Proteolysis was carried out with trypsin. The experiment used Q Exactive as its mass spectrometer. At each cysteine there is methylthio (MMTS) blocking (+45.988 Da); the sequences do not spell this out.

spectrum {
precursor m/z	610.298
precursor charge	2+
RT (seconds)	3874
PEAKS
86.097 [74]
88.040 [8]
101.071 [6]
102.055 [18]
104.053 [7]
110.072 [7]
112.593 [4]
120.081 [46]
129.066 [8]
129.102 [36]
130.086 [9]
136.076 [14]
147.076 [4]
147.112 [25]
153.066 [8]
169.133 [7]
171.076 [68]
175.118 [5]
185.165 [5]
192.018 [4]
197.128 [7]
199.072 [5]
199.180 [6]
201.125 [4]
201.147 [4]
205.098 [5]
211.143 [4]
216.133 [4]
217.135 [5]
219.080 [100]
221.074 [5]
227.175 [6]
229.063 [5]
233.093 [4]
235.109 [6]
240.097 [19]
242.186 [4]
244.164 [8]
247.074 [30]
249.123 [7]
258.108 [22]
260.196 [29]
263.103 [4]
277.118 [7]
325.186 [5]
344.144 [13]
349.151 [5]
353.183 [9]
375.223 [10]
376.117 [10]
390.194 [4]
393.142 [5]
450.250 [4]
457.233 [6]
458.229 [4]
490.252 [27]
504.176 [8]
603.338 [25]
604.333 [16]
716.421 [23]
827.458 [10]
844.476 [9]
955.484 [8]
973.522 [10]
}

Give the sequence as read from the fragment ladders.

The precursor is at m/z 610.298, its charge is 2+, and its neutral mass is 1218.581 Da.

y ladder from the C-terminus, baseline water + proton = 19.018:
y1 147.112: +128.094 = K
y2 260.196: +113.084 = L/I
y3 375.223: +115.027 = D
y4 490.252: +115.029 = D
y5 603.338: +113.086 = L/I
y6 716.421: +113.083 = L/I
y7 844.476: +128.055 = Q
y8 973.522: +129.046 = E
Mass difference, last y ion to MH+: 246.07 = a gap (could be C(+45.99) + P, or D + M, in either order)

b-ion series, N-terminus onward, starting at 1.007 (a proton):
b2 247.074: +246.067 = a gap (could be C(+45.99) + P, or D + M, in either order)
b3 376.117: +129.043 = E
b4 504.176: +128.059 = Q

Combined: {246.067}EQLLDDLK. These steps give only the mass of each gap. Each L may be isoleucine.

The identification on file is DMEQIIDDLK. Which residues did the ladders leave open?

The gap of 246.067 is DM, calculated 246.067.
The peptide's calculated mass is 1218.580 Da.

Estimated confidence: firm, 99%
Assigned peaks: 147.112 = y1, 260.196 = y2, 375.223 = y3, 490.252 = y4, 603.338 = y5, 716.421 = y6, 844.476 = y7, 973.522 = y8, 247.074 = b2, 376.117 = b3, 504.176 = b4, 129.102 = y1-18, 130.086 = y1-17, 242.186 = y2-18, 827.458 = y7-17, 229.063 = b2-18, 88.040 = a1, 219.080 = a2, 199.180 = internal II-28, 227.175 = internal II, 240.097 = internal EQ-18, 258.108 = internal EQ, 344.144 = internal IDD, 86.097 = immonium L/I, 101.071 = immonium Q, 102.055 = immonium E, 104.053 = immonium M